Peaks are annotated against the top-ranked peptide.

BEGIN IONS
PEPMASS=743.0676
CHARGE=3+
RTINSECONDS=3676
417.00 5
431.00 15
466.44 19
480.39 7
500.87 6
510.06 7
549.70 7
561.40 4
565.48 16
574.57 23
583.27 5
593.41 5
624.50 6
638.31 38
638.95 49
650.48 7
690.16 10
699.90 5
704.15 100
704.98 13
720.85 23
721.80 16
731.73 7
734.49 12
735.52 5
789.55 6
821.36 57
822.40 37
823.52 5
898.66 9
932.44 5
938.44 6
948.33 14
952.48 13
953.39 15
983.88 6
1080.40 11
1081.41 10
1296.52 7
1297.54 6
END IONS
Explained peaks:
- y5, 561.40
- y7, 821.36
- y8, 952.48
- y9, 1080.40
- y11, 1296.52
- y14^2, 789.55
- b2, 480.39
- b3, 593.41
- b4, 650.48
- b6^2, 431.00
- b7^2, 466.44
- b8^2, 510.06
- b9^2, 574.57
- b10^2, 638.31
- b11^2, 704.15
- b14^2, 898.66
- b15^2, 948.33
- b9-18^2 or a3, 565.48
- y7 isotope, 822.40
- y11 isotope, 1297.54
Likeliest peptide: (tmt)-LHIGPLASEQMPYEVASR
Match confidence: 99%
Modified residues: a TMT 6/10/11-plex tag on the N-terminus | Error: +6.3 ppm | Matched intensity: 65% | Backbone bonds with an ion: 12 of 17 | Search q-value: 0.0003 | Protein's organism: Mus musculus | Observed mass: 2226.181 Da | Residues whose order the peaks leave open: L1-H2, P5-L6, P12-Y13, A16-R18

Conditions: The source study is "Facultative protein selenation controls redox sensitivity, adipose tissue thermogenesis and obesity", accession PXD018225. Sample from Mus musculus. Peptides were generated by digestion with trypsin. MS/MS on LTQ Orbitrap Velos, fragmentation by CID. MS2 resolution: low (0.5 m/z tolerance).